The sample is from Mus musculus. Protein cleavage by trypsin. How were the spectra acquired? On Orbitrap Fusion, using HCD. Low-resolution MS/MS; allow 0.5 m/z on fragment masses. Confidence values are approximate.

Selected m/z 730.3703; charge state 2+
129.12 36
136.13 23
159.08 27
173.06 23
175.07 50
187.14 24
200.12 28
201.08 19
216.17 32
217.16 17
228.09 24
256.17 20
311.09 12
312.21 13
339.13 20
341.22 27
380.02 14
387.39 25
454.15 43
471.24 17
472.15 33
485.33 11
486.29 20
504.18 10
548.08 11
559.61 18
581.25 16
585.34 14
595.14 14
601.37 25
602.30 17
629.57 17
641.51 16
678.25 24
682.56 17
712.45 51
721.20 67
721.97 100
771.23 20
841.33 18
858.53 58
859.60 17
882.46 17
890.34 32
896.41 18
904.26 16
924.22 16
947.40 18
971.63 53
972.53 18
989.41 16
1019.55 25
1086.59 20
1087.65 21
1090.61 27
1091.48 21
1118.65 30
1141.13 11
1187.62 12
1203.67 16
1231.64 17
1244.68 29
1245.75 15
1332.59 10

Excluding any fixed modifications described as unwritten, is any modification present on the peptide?
Modifications to report: none.

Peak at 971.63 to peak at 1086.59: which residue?
The separation is 114.96, consistent with aspartate (D) at residue mass 115.03.

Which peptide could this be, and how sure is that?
{"QSGTDLQEDVIVR": "99%"}

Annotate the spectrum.
- 175.07: y1
- 387.39: y3
- 601.37: y5
- 858.53: y7
- 971.63: y8
- 1086.59: y9
- 1187.62: y10
- 1244.68: y11
- 216.17: b2
- 256.17: b3-NH3
- 471.24: b5-H2O
- 472.15: b5-NH3
- 585.34: b6-NH3
- 841.33: b8-H2O
- 486.29: y4 or y8²⁺
- 712.45: b7-H2O or y6-H2O
- 721.20: precursor-H2O²⁺
- 859.60: y7 M+1
- 972.53: y8 M+1
- 1245.75: y11 M+1

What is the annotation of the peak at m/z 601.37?
Ion: y5. m/z: 601.37. Corresponds to the last 5 residues (DVIVR), charge 1+.